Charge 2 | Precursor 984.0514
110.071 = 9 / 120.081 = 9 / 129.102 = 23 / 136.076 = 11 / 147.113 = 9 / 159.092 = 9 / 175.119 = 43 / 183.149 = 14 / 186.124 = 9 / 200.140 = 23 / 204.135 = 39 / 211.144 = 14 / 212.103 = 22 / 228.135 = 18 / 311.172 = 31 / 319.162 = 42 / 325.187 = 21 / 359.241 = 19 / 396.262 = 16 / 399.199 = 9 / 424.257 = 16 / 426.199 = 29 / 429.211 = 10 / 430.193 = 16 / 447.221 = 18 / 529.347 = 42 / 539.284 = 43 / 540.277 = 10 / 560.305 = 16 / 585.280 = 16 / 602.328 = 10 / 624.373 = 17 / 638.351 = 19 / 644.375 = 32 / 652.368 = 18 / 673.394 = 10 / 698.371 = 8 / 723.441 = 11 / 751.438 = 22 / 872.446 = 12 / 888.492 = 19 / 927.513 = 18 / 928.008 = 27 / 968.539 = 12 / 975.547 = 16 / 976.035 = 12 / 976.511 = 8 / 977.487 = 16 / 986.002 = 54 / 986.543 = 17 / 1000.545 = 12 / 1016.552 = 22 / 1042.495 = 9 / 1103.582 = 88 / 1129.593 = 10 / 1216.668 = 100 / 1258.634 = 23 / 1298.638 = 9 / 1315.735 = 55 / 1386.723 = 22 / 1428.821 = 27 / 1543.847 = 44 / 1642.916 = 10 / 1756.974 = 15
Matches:
1) LPNVDLVLSQTK(+57.02)QDIAR (moderate)
Measured neutral mass: 1966.088 Da
Fragment annotation: y1 at 175.119 | a2 at 183.149 | b2 at 211.144 | PN internal at 212.103 | PNV internal at 311.172 | b3 at 325.187 | y3 at 359.241 | a4 at 396.262 | b4 at 424.257 | PNVD internal at 426.199 | K(+57.02)QD internal at 429.211 | b5 at 539.284 | y5 at 602.328 | a6 at 624.373 | PNVDLV internal at 638.351 | b6 at 652.368 | a7 at 723.441 | b7 at 751.438 | y7 at 888.492 | y16(2+) at 927.513 | y16(2+) M+1 at 928.008 | prec-NH3(2+) at 975.547 | y8 at 1016.552 | y9 at 1103.582 | y10 at 1216.668 | y11 at 1315.735 | y12 at 1428.821 | y13 at 1543.847 | y14 at 1642.916 | y15 at 1756.974

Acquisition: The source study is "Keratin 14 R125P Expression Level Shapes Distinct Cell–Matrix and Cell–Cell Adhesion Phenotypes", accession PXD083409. The origin of the sample is Homo sapiens. Sample conditions: material: integrin adhesion complexes from keratinocytes; time: 72 h culture; extract: DTBP-crosslinked integrin adhesion complex isolation, in-gel trypsin digestion. The enzyme used for digestion was trypsin. Instrument = Q Exactive HF.